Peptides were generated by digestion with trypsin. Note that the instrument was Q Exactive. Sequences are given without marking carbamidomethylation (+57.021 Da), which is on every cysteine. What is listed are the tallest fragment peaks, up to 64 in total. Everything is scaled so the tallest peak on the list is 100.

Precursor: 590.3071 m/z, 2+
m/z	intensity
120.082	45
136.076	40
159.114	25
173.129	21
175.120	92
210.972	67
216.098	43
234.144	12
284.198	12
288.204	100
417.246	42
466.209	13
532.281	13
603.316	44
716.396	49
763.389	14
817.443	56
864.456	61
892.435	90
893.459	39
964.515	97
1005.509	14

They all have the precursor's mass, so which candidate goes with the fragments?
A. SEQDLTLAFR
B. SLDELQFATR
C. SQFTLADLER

C. b and y ions that find a matching peak: 1 for A, 2 for B and 8 for C.

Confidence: 99%
Assigned peaks:
y8: 964.515
y1: 175.120
y7: 817.443
y6: 716.396
imm F: 120.082
y5: 603.316
b2: 216.098
y3: 417.246
y4: 532.281